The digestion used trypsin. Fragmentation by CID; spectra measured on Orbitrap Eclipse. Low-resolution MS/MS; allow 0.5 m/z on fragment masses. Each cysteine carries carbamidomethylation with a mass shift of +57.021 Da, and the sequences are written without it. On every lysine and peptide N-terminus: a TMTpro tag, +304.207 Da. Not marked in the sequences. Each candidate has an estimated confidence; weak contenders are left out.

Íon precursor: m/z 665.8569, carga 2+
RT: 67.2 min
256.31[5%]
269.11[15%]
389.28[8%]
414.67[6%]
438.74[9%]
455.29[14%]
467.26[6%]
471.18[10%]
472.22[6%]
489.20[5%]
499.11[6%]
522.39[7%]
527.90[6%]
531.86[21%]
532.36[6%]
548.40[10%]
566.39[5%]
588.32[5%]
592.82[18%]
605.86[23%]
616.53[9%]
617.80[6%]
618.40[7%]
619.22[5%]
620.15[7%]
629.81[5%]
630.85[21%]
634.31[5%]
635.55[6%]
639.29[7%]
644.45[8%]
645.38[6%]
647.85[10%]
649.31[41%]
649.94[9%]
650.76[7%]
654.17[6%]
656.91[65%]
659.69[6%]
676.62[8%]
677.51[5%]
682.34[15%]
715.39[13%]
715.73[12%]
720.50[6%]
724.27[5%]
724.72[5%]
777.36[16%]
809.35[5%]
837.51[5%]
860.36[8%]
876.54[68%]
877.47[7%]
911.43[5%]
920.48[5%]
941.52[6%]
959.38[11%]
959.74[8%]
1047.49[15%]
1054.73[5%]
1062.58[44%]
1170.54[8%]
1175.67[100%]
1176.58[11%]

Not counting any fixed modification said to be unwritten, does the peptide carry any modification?
None.

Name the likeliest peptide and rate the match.
AASDAGVWLH, 99%

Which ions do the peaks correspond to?
1175.67 [b9], 876.54 [b7], 656.91 [precursor-H2O++], 1062.58 [b8], 649.31 [b4], 777.36 [b6], 682.34 [y6], 269.11 [y2], 455.29 [y3], 1176.58 [b9 iso1], 877.47 [b7 iso1], 720.50 [b5]

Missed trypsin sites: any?
Count: 0.

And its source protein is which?
N-formylglutamate deformylase (KY5_4140, A0A291QC61), residues 73 to 82; number of other genes with the same peptide: 1.

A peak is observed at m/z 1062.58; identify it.
The peak at m/z 1062.58 is b8: the first 8 residues (AASDAGVW), charge 1+.

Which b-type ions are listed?
b4, b5, b6, b7, b8 and b9.